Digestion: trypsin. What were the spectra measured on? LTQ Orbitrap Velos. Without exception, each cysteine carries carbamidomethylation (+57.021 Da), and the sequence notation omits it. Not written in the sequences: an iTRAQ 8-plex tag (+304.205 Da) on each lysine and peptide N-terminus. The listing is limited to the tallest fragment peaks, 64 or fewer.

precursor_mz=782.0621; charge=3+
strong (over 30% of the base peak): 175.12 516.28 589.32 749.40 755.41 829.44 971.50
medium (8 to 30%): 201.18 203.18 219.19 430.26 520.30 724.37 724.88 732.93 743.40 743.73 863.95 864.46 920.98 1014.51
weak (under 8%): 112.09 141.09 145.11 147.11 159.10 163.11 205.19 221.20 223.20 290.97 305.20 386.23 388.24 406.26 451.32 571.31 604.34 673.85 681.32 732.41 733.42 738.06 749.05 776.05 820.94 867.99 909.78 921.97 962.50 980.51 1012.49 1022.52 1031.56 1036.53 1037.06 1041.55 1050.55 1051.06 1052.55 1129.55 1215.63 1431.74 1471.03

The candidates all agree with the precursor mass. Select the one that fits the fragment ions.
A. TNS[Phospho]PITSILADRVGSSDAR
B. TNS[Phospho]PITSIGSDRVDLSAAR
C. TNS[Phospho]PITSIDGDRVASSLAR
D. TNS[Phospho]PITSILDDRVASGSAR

TNS[Phospho]PITSIDGDRVASSLAR, listed as C. Matches (b and y ions) = 6 for A, 8 for B, 10 for C and 6 for D.

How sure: 0.99
Ions assigned: 112.09 R-NH3 immonium, 175.12 y_1, 406.26 b_1, 430.26 y_8^2, 516.28 y_10^2, 520.30 b_2, 589.32 b_3-H3PO4, 604.34 y_6, 673.85 y_13^2, 724.37 y_14^2, 749.40 prec-H3PO4^3, 776.05 prec-H2O^3, 820.94 y_16-NH3^2, 829.44 y_16^2, 863.95 y_17-H3PO4^2, 864.46 y_17-H3PO4^2+i, 920.98 y_18-H3PO4^2, 1031.56 y_10, 1036.53 b_18-H3PO4^2, 1129.55 y_11-NH3, 1215.63 b_9-H3PO4